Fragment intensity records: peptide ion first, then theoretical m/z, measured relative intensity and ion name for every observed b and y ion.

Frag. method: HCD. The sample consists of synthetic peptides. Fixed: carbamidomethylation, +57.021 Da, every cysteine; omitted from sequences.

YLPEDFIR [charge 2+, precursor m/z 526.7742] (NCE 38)
<peaks>
(175.119 220) <y1>
(277.155 30) <b2>
(288.203 40) <y2>
(388.701 220) <y6++>
(435.271 320) <y3>
(550.298 400) <y4>
(679.341 569) <y5>
(776.394 999) <y6>
(889.478 20) <y7>
</peaks>

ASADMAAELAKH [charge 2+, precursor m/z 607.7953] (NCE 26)
<peaks>
(156.077 999) <y1>
(159.076 138) <b2>
(284.172 69) <y2>
(345.140 241) <b4>
(355.209 69) <y3>
(435.729 69) <y8++>
(468.293 103) <y4>
(476.181 103) <b5>
(493.242 103) <y9++>
(528.761 344) <y10++>
(547.218 69) <b6>
(572.277 172) <y11++>
(597.336 103) <y5>
(668.373 379) <y6>
(739.410 344) <y7>
(870.450 138) <y8>
(985.477 138) <y9>
(1056.514 103) <y10>
</peaks>

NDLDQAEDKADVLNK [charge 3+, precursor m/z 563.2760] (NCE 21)
<peaks>
(230.077 390) <b2>
(261.156 20) <y2>
(343.161 140) <b3>
(374.240 30) <y3>
(394.237 20) <y7++>
(451.751 50) <y8++>
(458.188 30) <b4>
(473.308 30) <y4>
(516.272 50) <y9++>
(551.791 150) <y10++>
(588.335 40) <y5>
(615.820 160) <y11++>
(659.372 30) <y6>
(673.333 819) <y12++>
(729.875 999) <y13++>
(787.389 200) <y14++>
</peaks>

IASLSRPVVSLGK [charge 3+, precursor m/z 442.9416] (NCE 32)
<peaks>
(147.113 220) <y1>
(185.128 290) <b2>
(204.134 609) <y2>
(272.160 30) <b3>
(317.218 150) <y3>
(404.250 180) <y4>
(471.790 130) <y9++>
(503.319 50) <y5>
(528.332 100) <y10++>
(571.848 999) <y11++>
(607.367 959) <y12++>
(699.440 80) <y7>
(942.573 60) <y9>
(1010.599 120) <b10>
(1055.657 10) <y10>
</peaks>

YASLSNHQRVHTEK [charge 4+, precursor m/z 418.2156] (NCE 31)
<peaks>
(147.113 140) <y1>
(235.108 120) <b2>
(276.155 50) <y2>
(345.521 20) <y8+++>
(377.203 120) <y3>
(385.219 20) <y6++>
(412.546 90) <y10+++>
(449.249 70) <y7++>
(450.241 130) <y11+++>
(479.252 210) <y12+++>
(502.931 70) <y13+++>
(517.778 160) <y8++>
(522.256 50) <b5>
(574.800 130) <y9++>
(578.797 20) <b10++>
(613.330 30) <y5>
(618.316 999) <y10++>
(674.858 290) <y11++>
(718.374 220) <y12++>
(769.432 30) <y6>
(897.490 50) <y7>
(1034.549 10) <y8>
</peaks>

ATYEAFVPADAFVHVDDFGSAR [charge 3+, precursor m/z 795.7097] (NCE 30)
<peaks>
(173.092 30) <b2>
(175.119 20) <y1>
(390.210 10) <y4>
(465.198 70) <b4>
(502.233 170) <y9++>
(536.235 40) <b5>
(537.278 150) <y5>
(551.767 10) <y10++>
(625.302 10) <y11++>
(652.305 70) <y6>
(660.820 80) <y12++>
(683.304 40) <b6>
(718.334 60) <y13++>
(753.852 20) <y14++>
(767.332 100) <y7>
(802.379 999) <y15++>
(851.913 200) <y16++>
(866.400 130) <y8>
(867.412 30) <b16++>
(925.447 60) <y17++>
(960.966 70) <y18++>
(1003.459 350) <y9>
(1102.528 140) <y10>
(1249.596 50) <y11>
(1320.633 20) <y12>
(1435.660 10) <y13>
(1603.750 80) <y15>
</peaks>

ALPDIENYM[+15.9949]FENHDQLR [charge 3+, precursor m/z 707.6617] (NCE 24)
<peaks>
(185.128 125) <b2>
(684.804 42) <y10++>
(741.825 125) <y11++>
(806.346 250) <y12++>
(862.888 291) <y13++>
(920.402 250) <y14++>
(968.928 999) <y15++>
</peaks>